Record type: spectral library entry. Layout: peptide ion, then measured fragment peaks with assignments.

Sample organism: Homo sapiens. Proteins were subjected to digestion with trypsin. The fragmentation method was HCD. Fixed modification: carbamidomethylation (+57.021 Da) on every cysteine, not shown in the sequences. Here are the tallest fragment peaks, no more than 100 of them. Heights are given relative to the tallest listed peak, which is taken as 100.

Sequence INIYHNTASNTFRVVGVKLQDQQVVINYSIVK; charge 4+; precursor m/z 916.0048
110.072, 13 <immonium H>
129.103, 20 <y1-H2O>
130.087, 12 <y1-NH3>
136.076, 13 <immonium Y>
147.114, 15 <y1>
183.114, 11
195.114, 6
200.140, 11 <a2>
211.108, 14 <b2-NH3>
228.135, 100 <b2>
244.094, 9 <int QD>
246.182, 23 <y2>
252.110, 10 <int HN>
278.115, 6 <int NY>
284.104, 6
301.131, 22 <int YH>
327.204, 7 <int QVV>
339.168, 7
341.220, 34 <b3>
346.177, 6
347.137, 15
355.125, 6
359.267, 7 <y3>
372.152, 8 <int QDQ>
391.199, 12 <int NIY>
414.213, 6 <int IYH>
446.299, 15 <y4>
460.219, 10
485.279, 6
528.257, 6 <int NIYH>
559.289, 5
577.300, 6
596.323, 5
609.363, 10 <y5>
613.349, 10 <a5>
614.335, 6
641.344, 17 <b5>
672.375, 7 <b18^3>
692.363, 8
723.406, 30 <y6>
741.396, 6
755.388, 7 <b6>
756.396, 7
766.885, 10 <b13^2>
774.395, 5
790.439, 11
790.681, 7
791.428, 7
802.422, 5
804.444, 5
816.421, 13 <b14^2>
828.435, 6
836.491, 37 <y7>
838.479, 5
840.460, 9
857.449, 6 <b15-NH3^2>
865.959, 26 <b15^2>
876.466, 6 <b23^3>
885.968, 6
887.457, 6
888.494, 7
894.469, 25 <b16^2>
909.827, 8
911.996, 7
927.473, 5 <b8>
930.004, 8
934.504, 6
934.996, 8 <b17-H2O^2>
935.562, 52 <y8>
939.534, 6
944.002, 53 <b17^2>
952.512, 7
969.874, 5
1002.222, 5
1007.560, 9 <y27^3>
1007.869, 10
1008.050, 6 <b18^2>
1008.224, 11
1016.524, 5
1018.557, 5
1034.631, 35 <y9>
1047.572, 6
1053.254, 7 <y28^3>
1053.583, 19 <y28^3 iso1>
1055.572, 7
1062.571, 5
1063.559, 7
1064.584, 8 <b19^2>
1090.573, 10
1096.249, 5
1107.607, 5 <y29^3>
1129.604, 6
1145.655, 9 <y10-NH3>
1162.686, 14 <y10>
1186.134, 6 <b21^2>
1246.654, 12
1273.722, 9 <y11-NH3>
1290.751, 11 <y11>
1383.724, 6
1405.765, 8 <y12>
Confidence in the match: 0.99

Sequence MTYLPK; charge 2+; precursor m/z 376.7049
110.072, 2
112.076, 4
129.103, 9 <y1-H2O>
130.087, 3 <y1-NH3>
136.076, 7 <immonium Y>
147.113, 11 <y1>
160.080, 28
166.062, 2
175.119, 1
205.101, 18 <a2>
209.129, 1
215.085, 2 <b2-H2O>
226.156, 12 <y2-H2O>
227.140, 1 <y2-NH3>
233.096, 8 <b2>
235.120, 4
237.124, 8 <int TY-CO>
244.166, 100 <y2>
247.108, 2 <int TY-H2O>
249.160, 3 <int YL-CO>
256.004, 3
265.119, 11 <int TY>
265.999, 2
277.155, 2 <int YL>
284.010, 31
313.026, 7
338.182, 2
357.251, 14 <y3>
360.191, 1
396.161, 2 <b3>
451.267, 3
520.315, 21 <y4>
621.362, 38 <y5>
631.343, 6
782.479, 5
Confidence in the match: 0.99